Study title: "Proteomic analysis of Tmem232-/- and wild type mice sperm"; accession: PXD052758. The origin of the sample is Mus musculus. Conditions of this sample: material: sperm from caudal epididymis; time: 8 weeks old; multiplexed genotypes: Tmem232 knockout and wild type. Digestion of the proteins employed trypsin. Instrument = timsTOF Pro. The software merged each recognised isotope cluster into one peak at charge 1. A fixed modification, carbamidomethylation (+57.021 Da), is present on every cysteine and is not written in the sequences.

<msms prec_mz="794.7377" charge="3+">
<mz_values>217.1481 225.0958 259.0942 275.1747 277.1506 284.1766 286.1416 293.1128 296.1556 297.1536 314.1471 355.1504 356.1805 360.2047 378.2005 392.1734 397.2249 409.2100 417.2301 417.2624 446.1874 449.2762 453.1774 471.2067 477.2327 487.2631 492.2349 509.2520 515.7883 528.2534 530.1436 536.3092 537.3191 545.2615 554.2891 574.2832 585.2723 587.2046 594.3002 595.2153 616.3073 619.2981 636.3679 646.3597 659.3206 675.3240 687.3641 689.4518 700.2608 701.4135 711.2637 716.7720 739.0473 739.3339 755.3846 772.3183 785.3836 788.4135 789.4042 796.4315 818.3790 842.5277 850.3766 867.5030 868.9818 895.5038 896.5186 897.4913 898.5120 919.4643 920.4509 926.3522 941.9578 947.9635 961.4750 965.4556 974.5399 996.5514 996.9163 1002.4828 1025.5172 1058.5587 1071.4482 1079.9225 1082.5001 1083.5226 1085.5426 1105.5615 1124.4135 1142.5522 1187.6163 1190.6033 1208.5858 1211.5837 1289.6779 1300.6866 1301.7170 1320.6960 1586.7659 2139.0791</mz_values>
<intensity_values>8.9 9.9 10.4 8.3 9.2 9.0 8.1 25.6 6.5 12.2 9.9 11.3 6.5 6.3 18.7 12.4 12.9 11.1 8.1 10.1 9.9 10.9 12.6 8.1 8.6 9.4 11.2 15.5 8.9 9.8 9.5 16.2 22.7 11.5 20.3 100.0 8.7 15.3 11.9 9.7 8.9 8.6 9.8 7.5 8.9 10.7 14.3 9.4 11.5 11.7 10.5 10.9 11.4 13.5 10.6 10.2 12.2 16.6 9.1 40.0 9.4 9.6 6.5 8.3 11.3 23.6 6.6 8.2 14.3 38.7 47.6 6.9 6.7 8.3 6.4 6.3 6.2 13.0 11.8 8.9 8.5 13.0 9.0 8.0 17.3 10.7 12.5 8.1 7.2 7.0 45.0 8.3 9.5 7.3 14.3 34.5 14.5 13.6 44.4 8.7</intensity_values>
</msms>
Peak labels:
| m/z | ion |
|---|---|
| 477.2327 | y4 |
| 574.2832 | y5 +P |
| 687.3641 | y6 +L |
| 788.4135 | y7 +T |
| 919.4643 | y8 +M |
| 1082.5001 | y9 +Y |
| 1586.7659 | y13 |
| 536.3092 | b5 |
| 796.4315 | b7 +PY |
| 895.5038 | b8 +V |
| 1058.5587 | b9 +Y |
| 1187.6163 | b10 +E |
| 594.3002 | b10++ |
| 1300.6866 | b11 +I |
| 785.3836 | y13-NH3++ |
| 1083.5226 | y18-H2O++ |
| 867.5030 | a8 |
Candidates, best first:
1) VVIHSPYVYEIYMTLPSENK (near certain, 99%)
Mods: none; Theoretical neutral mass: 2381.1977 Da; Error: -2.7 ppm; Explained intensity: 34%; Neutral mass: 2381.191 Da